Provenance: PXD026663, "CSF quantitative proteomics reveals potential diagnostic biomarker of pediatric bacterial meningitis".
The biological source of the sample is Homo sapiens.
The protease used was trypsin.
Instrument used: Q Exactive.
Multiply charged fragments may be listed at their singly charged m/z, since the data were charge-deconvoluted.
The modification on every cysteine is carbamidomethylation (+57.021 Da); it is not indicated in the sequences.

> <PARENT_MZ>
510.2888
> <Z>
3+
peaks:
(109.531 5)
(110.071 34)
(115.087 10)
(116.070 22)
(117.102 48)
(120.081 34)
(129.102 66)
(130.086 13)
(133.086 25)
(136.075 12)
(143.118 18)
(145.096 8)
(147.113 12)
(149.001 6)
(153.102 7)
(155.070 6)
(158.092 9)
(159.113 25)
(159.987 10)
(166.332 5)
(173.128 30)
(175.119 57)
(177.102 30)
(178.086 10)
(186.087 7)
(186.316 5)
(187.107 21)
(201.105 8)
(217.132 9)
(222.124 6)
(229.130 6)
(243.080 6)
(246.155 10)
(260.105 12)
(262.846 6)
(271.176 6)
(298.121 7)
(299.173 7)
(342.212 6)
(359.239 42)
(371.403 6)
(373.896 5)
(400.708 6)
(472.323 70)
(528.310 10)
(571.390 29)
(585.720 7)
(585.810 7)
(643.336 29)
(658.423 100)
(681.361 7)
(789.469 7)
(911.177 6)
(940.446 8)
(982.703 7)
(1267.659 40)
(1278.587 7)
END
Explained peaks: y1 175.119 | y2 246.155 | y3 359.239 | y4 472.323 | y5 571.390 | y6 658.423 | y7 789.469 | b5 528.310 | b6 643.336 | b11^2 585.810 | y1-NH3 158.092 | y2-NH3 229.130 | y3-NH3 342.212 | b9-H2O 940.446 | internal NAL 299.173
Likeliest peptide: TKNALDPMSVLLAR (confidence 0.98)
Molecular formula: C66H117N19O20S
Monoisotopic mass: 1527.8443 Da
Matched intensity: 39%
Backbone bonds with an ion: 9 of 13
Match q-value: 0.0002
Protein match: Lysosomal Pro-X carboxypeptidase (PRCP, P42785)
Protein positions: 461-474
Taxon: Homo sapiens
Precursor neutral mass: 1527.845 Da
Order taken from the database: T1-L5